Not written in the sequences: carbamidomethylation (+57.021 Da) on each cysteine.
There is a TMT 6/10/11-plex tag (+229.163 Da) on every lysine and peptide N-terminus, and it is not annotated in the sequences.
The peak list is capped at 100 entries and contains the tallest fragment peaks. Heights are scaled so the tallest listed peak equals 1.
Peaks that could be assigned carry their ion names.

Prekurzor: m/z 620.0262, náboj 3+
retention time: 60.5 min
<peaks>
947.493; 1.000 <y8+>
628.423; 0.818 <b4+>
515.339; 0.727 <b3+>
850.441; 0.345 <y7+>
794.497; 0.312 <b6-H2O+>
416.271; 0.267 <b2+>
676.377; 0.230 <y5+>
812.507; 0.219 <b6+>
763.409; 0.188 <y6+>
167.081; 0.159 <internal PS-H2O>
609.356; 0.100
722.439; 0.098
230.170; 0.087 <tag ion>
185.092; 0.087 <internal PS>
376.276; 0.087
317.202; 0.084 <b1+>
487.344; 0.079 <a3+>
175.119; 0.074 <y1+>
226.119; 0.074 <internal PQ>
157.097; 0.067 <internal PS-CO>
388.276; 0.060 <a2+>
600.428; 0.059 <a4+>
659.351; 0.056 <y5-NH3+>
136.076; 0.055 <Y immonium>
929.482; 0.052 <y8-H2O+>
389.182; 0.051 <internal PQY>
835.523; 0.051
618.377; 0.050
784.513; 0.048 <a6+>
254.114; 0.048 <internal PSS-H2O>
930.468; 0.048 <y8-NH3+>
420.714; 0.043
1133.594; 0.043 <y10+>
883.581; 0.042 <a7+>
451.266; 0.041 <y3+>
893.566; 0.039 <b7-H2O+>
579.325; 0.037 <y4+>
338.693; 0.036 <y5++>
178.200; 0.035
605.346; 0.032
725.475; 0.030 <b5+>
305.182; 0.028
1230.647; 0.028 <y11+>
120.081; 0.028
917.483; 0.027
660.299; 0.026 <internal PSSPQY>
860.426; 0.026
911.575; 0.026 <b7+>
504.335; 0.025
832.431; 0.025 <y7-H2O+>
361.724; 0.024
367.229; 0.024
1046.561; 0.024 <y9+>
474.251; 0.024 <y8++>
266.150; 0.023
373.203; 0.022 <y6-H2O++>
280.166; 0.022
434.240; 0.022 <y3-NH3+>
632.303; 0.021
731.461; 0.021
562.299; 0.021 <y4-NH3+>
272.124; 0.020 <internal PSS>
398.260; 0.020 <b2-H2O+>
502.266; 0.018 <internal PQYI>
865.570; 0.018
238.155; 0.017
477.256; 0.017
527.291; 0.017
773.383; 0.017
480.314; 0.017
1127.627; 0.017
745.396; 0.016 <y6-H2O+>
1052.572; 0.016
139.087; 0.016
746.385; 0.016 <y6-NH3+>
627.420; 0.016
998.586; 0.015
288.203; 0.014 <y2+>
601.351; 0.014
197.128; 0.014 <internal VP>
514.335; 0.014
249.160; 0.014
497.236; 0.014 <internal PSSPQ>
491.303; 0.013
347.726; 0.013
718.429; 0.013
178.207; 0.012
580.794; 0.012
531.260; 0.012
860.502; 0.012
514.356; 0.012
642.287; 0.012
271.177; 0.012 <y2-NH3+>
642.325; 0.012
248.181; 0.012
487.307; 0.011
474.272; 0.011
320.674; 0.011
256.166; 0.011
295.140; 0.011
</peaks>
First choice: SVVLPSVPSSPQYIR
Estimated confidence: very high, 99%
Modifications: only the fixed ones | Calculated monoisotopic mass: 1857.0563 Da | Precursor mass error: +0.3 ppm | Backbone bonds with an ion: 14 of 14 | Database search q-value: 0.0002 | Taxon: Mus musculus | Stretches of unproven order: none

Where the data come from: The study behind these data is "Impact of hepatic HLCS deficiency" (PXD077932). The analysed material came from Mus musculus. The sample: run type: fraction series; material: liver; genotype: Hlcs floxed; time: 24 h fasted; tmt mix: eGFP-injected control and iCre-injected Hlcs liver knockout; fraction: 7. Enzyme: trypsin. The peptide ions were fragmented by HCD; the mass spectrometer was Orbitrap Fusion Lumos.